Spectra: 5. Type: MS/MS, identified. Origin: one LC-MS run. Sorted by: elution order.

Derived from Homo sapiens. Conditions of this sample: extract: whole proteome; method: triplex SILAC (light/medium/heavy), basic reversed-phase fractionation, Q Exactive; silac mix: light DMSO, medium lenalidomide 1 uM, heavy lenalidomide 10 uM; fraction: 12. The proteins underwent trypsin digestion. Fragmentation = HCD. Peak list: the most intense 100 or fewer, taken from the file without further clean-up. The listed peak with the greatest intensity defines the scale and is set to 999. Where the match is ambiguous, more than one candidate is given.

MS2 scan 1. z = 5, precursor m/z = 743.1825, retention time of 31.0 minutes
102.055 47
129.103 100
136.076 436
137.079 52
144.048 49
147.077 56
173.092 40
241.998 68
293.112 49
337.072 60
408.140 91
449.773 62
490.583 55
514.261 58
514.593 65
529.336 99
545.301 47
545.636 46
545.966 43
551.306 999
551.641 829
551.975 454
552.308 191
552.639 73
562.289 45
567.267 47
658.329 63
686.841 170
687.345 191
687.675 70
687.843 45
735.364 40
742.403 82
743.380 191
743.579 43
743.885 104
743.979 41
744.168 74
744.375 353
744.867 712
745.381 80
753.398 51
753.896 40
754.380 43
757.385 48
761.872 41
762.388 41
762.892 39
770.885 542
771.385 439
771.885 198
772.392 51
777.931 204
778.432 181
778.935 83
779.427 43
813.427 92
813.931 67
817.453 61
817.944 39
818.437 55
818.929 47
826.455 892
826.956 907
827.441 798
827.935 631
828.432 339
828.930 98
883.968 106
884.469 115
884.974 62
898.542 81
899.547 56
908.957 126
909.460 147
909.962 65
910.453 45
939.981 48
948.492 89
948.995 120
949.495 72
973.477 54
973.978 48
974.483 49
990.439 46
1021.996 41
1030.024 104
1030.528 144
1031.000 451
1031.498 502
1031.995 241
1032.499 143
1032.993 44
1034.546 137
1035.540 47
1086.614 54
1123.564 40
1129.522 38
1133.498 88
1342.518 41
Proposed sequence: TAAKKN[+0.9840]DKEAAGEGPALYEDPPDQKTSPSGKPATLK (confidence 99%)
PTMs: deamidation on N6 | Mass error: +3.3 ppm | Species: Homo sapiens
Fragment ions:
m/z 529.336: y(5)
m/z 898.542: y(9)
m/z 449.773: y(9) 2+
m/z 1086.614: y(11)
m/z 777.931: y(15) 2+
m/z 826.455: y(16) 2+
m/z 551.306: y(16) 3+
m/z 883.968: y(17) 2+
m/z 948.492: y(18) 2+
m/z 1030.024: y(19) 2+
m/z 173.092: b(2)
m/z 658.329: b(13) 2+
m/z 686.841: b(14) 2+
m/z 735.364: b(15) 2+
m/z 490.583: b(15) 3+
m/z 770.885: b(16) 2+
m/z 514.261: b(16) 3+
m/z 908.957: b(18) 2+
m/z 973.477: b(19) 2+
m/z 1031.000: b(20) 2+
m/z 129.103: y(1)-H2O
m/z 817.453: y(16)-H2O 2+
m/z 817.944: y(16)-NH3 2+
m/z 939.981: y(18)-NH3 2+
m/z 761.872: b(16)-H2O 2+
m/z 1021.996: b(20)-H2O 2+
m/z 293.112: internal-YE
m/z 408.140: internal-YED
m/z 102.055: Imm-E
m/z 136.076: Imm-Y
m/z 137.079: Imm-Y isotope
m/z 514.593: b(16) 3+ isotope
m/z 551.641: y(16) 3+ isotope
m/z 551.975: y(16) 3+ 2nd isotope
m/z 552.308: y(16) 3+ 3rd isotope
m/z 687.345: b(14) 2+ isotope
m/z 687.843: b(14) 2+ 2nd isotope
m/z 771.385: b(16) 2+ isotope
m/z 771.885: b(16) 2+ 2nd isotope
m/z 772.392: b(16) 2+ 3rd isotope
m/z 778.432: y(15) 2+ isotope
m/z 778.935: y(15) 2+ 2nd isotope
m/z 826.956: y(16) 2+ isotope
m/z 884.469: y(17) 2+ isotope
m/z 884.974: y(17) 2+ 2nd isotope
m/z 899.547: y(9) isotope
m/z 909.460: b(18) 2+ isotope
m/z 909.962: b(18) 2+ 2nd isotope
m/z 948.995: y(18) 2+ isotope
m/z 949.495: y(18) 2+ 2nd isotope
m/z 973.978: b(19) 2+ isotope
m/z 974.483: b(19) 2+ 2nd isotope
m/z 1030.528: y(19) 2+ isotope
m/z 1031.498: b(20) 2+ isotope
m/z 1031.995: b(20) 2+ 2nd isotope
m/z 1032.499: b(20) 2+ 3rd isotope

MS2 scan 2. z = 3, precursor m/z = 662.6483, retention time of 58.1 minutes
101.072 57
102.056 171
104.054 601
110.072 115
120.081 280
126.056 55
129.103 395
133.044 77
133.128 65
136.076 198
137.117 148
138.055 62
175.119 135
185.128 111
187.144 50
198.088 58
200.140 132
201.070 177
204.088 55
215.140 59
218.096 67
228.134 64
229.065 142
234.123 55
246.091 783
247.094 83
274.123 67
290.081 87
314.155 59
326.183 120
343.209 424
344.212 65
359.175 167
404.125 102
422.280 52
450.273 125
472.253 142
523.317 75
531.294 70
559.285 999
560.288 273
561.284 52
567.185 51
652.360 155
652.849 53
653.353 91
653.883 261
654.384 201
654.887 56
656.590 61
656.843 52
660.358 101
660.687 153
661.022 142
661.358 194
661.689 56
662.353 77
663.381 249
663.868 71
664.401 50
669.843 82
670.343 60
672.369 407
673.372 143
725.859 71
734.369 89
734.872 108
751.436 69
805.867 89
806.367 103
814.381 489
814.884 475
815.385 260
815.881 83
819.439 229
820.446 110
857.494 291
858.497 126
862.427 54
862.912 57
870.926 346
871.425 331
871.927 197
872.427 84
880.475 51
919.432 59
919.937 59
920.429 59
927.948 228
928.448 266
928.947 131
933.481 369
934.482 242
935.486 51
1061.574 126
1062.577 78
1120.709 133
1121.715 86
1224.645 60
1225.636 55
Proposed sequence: MNIC[+57.0215]ENYKNFISEPAR (confidence 99%)
PTMs: carbamidomethylation on C4 | Mass error: +4.8 ppm | Species: Homo sapiens
Fragment ions:
m/z 175.119: y(1)
m/z 343.209: y(3)
m/z 472.253: y(4)
m/z 559.285: y(5)
m/z 672.369: y(6)
m/z 819.439: y(7)
m/z 933.481: y(8)
m/z 1061.574: y(9)
m/z 531.294: y(9) 2+
m/z 1224.645: y(10)
m/z 669.843: y(11) 2+
m/z 734.369: y(12) 2+
m/z 814.381: y(13) 2+
m/z 870.926: y(14) 2+
m/z 927.948: y(15) 2+
m/z 246.091: b(2)
m/z 359.175: b(3)
m/z 326.183: y(3)-NH3
m/z 725.859: y(12)-NH3 2+
m/z 805.867: y(13)-NH3 2+
m/z 919.432: y(15)-NH3 2+
m/z 229.065: b(2)-NH3
m/z 218.096: a(2)
m/z 200.140: internal-NI-CO
m/z 228.134: internal-NI
m/z 274.123: internal-IC[+57.0215]
m/z 290.081: internal-C[+57.0215]E
m/z 404.125: internal-C[+57.0215]EN
m/z 567.185: internal-C[+57.0215]ENY
m/z 102.056: Imm-E
m/z 104.054: Imm-M
m/z 120.081: Imm-F
m/z 133.044: Imm-C(cam)
m/z 136.076: Imm-Y
m/z 247.094: b(2) isotope
m/z 344.212: y(3) isotope
m/z 560.288: y(5) isotope
m/z 670.343: y(11) 2+ isotope
m/z 673.372: y(6) isotope
m/z 734.872: y(12) 2+ isotope
m/z 806.367: y(13)-NH3 2+ isotope
m/z 814.884: y(13) 2+ isotope
m/z 815.385: y(13) 2+ 2nd isotope
m/z 815.881: y(13) 2+ 3rd isotope
m/z 820.446: y(7) isotope
m/z 871.425: y(14) 2+ isotope
m/z 871.927: y(14) 2+ 2nd isotope
m/z 872.427: y(14) 2+ 3rd isotope
m/z 919.937: y(15)-NH3 2+ isotope
m/z 928.448: y(15) 2+ isotope
m/z 928.947: y(15) 2+ 2nd isotope
m/z 934.482: y(8) isotope
m/z 935.486: y(8) 2nd isotope
m/z 1062.577: y(9) isotope

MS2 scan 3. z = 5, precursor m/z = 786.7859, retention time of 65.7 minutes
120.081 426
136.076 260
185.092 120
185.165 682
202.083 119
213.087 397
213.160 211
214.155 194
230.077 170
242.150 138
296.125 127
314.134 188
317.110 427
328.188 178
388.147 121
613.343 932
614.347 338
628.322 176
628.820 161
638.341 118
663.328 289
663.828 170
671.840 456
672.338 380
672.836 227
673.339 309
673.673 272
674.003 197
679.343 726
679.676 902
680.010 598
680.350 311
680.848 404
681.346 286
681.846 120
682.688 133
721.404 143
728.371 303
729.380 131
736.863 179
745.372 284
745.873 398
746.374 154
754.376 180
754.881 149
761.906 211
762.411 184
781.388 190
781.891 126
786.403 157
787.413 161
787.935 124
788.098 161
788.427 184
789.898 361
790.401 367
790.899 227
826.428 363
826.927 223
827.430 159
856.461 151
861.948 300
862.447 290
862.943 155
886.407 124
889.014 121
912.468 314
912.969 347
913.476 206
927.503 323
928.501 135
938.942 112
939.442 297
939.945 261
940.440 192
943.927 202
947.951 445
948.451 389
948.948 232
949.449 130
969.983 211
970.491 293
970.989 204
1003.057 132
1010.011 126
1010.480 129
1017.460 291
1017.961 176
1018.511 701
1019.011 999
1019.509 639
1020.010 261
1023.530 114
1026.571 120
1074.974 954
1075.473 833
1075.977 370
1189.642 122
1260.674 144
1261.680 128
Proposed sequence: QIIANHHMQSISFASGGDPDTAEYVAYVAKDPVNQR (confidence 98%)
PTMs: none | Mass error: +3.3 ppm | Species: Homo sapiens
Fragment ions:
m/z 613.343: y(5)
m/z 728.371: y(6)
m/z 856.461: y(7)
m/z 927.503: y(8)
m/z 1026.571: y(9)
m/z 1189.642: y(10)
m/z 1260.674: y(11)
m/z 761.906: y(13) 2+
m/z 826.428: y(14) 2+
m/z 861.948: y(15) 2+
m/z 912.468: y(16) 2+
m/z 969.983: y(17) 2+
m/z 1018.511: y(18) 2+
m/z 679.343: y(18) 3+
m/z 242.150: b(2)
m/z 680.848: b(12) 2+
m/z 754.376: b(13) 2+
m/z 789.898: b(14) 2+
m/z 947.951: b(18) 2+
m/z 628.322: b(11)-H2O 2+
m/z 671.840: b(12)-H2O 2+
m/z 745.372: b(13)-H2O 2+
m/z 745.873: b(13)-NH3 2+
m/z 781.388: b(14)-NH3 2+
m/z 938.942: b(18)-H2O 2+
m/z 939.442: b(18)-NH3 2+
m/z 214.155: a(2)
m/z 185.092: internal-DP-CO
m/z 202.083: internal-SGG
m/z 213.087: internal-DP
m/z 230.077: internal-GGD
m/z 296.125: internal-PDT-H2O
m/z 314.134: internal-PDT
m/z 317.110: internal-SGGD
m/z 120.081: Imm-F
m/z 136.076: Imm-Y
m/z 614.347: y(5) isotope
m/z 628.820: b(11)-H2O 2+ isotope
m/z 672.338: b(12)-H2O 2+ isotope
m/z 672.836: b(12)-H2O 2+ 2nd isotope
m/z 673.339: b(12)-H2O 2+ 3rd isotope
m/z 679.676: y(18) 3+ isotope
m/z 680.010: y(18) 3+ 2nd isotope
m/z 680.350: y(18) 3+ 3rd isotope
m/z 681.346: b(12) 2+ isotope
m/z 681.846: b(12) 2+ 2nd isotope
m/z 729.380: y(6) isotope
m/z 746.374: b(13)-NH3 2+ isotope
m/z 754.881: b(13) 2+ isotope
m/z 762.411: y(13) 2+ isotope
m/z 781.891: b(14)-NH3 2+ isotope
m/z 790.401: b(14) 2+ isotope
m/z 790.899: b(14) 2+ 2nd isotope
m/z 826.927: y(14) 2+ isotope
m/z 827.430: y(14) 2+ 2nd isotope
m/z 862.447: y(15) 2+ isotope
m/z 862.943: y(15) 2+ 2nd isotope
m/z 912.969: y(16) 2+ isotope
m/z 913.476: y(16) 2+ 2nd isotope
m/z 928.501: y(8) isotope
m/z 939.945: b(18)-NH3 2+ isotope
m/z 940.440: b(18)-NH3 2+ 2nd isotope
m/z 948.451: b(18) 2+ isotope
m/z 948.948: b(18) 2+ 2nd isotope
m/z 949.449: b(18) 2+ 3rd isotope
m/z 970.491: y(17) 2+ isotope
m/z 970.989: y(17) 2+ 2nd isotope
m/z 1019.011: y(18) 2+ isotope
m/z 1019.509: y(18) 2+ 2nd isotope
m/z 1020.010: y(18) 2+ 3rd isotope
m/z 1261.680: y(11) isotope

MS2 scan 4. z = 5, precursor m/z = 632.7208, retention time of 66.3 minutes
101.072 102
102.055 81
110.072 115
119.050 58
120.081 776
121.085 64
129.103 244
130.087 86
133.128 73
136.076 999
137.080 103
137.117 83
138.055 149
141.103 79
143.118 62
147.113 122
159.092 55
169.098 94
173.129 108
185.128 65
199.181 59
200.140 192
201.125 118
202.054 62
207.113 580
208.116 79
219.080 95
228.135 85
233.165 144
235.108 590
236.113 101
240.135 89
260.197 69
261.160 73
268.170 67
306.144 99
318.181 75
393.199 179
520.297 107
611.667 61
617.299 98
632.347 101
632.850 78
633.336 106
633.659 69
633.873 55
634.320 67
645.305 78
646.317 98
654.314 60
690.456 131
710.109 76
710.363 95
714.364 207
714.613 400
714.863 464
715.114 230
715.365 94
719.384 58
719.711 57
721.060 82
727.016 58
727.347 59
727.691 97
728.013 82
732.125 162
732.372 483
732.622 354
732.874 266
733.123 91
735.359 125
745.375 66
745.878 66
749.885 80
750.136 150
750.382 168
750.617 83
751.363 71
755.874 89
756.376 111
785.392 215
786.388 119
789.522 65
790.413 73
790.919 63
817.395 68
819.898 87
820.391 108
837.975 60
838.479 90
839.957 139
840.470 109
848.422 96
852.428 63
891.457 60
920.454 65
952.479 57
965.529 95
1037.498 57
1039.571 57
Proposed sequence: YAAPSKEEEGGGDGHSEAAEKAAQVGLLFLK (confidence 90%)
PTMs: none | Mass error: +4.9 ppm | Species: Homo sapiens
Fragment ions:
m/z 147.113: y(1)
m/z 260.197: y(2)
m/z 690.456: y(6)
m/z 789.522: y(7)
m/z 837.975: y(16) 2+
m/z 235.108: b(2)
m/z 306.144: b(3)
m/z 129.103: y(1)-H2O
m/z 130.087: y(1)-NH3
m/z 207.113: a(2)
m/z 240.135: internal-AAP
m/z 101.072: Imm-Q
m/z 102.055: Imm-E
m/z 110.072: Imm-H
m/z 120.081: Imm-F
m/z 136.076: Imm-Y
m/z 121.085: Imm-F isotope
m/z 137.080: Imm-Y isotope
m/z 208.116: a(2) isotope
m/z 236.113: b(2) isotope
m/z 838.479: y(16) 2+ isotope

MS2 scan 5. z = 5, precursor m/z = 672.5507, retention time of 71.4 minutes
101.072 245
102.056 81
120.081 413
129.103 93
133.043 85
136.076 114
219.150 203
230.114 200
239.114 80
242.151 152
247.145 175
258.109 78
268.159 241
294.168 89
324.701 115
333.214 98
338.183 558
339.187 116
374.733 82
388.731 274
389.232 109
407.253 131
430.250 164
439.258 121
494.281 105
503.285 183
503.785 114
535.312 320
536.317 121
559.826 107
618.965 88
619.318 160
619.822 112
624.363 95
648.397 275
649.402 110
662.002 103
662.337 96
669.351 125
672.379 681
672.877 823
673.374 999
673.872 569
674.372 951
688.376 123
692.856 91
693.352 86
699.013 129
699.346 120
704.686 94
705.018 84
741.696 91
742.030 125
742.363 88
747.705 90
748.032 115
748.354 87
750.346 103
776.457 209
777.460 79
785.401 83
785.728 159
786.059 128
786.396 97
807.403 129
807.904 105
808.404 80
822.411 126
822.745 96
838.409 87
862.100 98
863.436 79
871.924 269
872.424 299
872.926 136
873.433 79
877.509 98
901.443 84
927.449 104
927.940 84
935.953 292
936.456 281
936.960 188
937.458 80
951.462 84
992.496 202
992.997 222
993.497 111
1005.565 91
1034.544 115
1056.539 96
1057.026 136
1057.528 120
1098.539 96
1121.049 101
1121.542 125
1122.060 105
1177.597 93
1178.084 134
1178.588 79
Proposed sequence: RHLQLQTQLEQLQEETFRLEAAKDDYR (confidence 99%)
PTMs: none | Mass error: +3.1 ppm | Species: Homo sapiens
Fragment ions:
m/z 338.183: y(2)
m/z 838.409: y(7)
m/z 807.403: y(13) 2+
m/z 871.924: y(14) 2+
m/z 935.953: y(15) 2+
m/z 992.496: y(16) 2+
m/z 662.002: y(16) 3+
m/z 1056.539: y(17) 2+
m/z 704.686: y(17) 3+
m/z 1121.049: y(18) 2+
m/z 747.705: y(18) 3+
m/z 1177.597: y(19) 2+
m/z 785.401: y(19) 3+
m/z 294.168: b(2)
m/z 407.253: b(3)
m/z 535.312: b(4)
m/z 268.159: b(4) 2+
m/z 648.397: b(5)
m/z 324.701: b(5) 2+
m/z 776.457: b(6)
m/z 388.731: b(6) 2+
m/z 877.509: b(7)
m/z 439.258: b(7) 2+
m/z 1005.565: b(8)
m/z 503.285: b(8) 2+
m/z 559.826: b(9) 2+
m/z 688.376: b(11) 2+
m/z 750.346: y(6)-NH3
m/z 927.449: y(15)-NH3 2+
m/z 430.250: b(7)-H2O 2+
m/z 494.281: b(8)-H2O 2+
m/z 230.114: internal-QT
m/z 242.151: internal-LQ
m/z 258.109: internal-EQ
m/z 101.072: Imm-Q
m/z 102.056: Imm-E
m/z 120.081: Imm-F
m/z 136.076: Imm-Y
m/z 339.187: y(2) isotope
m/z 389.232: b(6) 2+ isotope
m/z 503.785: b(8) 2+ isotope
m/z 536.317: b(4) isotope
m/z 649.402: b(5) isotope
m/z 662.337: y(16) 3+ isotope
m/z 705.018: y(17) 3+ isotope
m/z 777.460: b(6) isotope
m/z 807.904: y(13) 2+ isotope
m/z 808.404: y(13) 2+ 2nd isotope
m/z 872.424: y(14) 2+ isotope
m/z 872.926: y(14) 2+ 2nd isotope
m/z 873.433: y(14) 2+ 3rd isotope
m/z 936.456: y(15) 2+ isotope
m/z 936.960: y(15) 2+ 2nd isotope
m/z 937.458: y(15) 2+ 3rd isotope
m/z 992.997: y(16) 2+ isotope
m/z 993.497: y(16) 2+ 2nd isotope
m/z 1121.542: y(18) 2+ isotope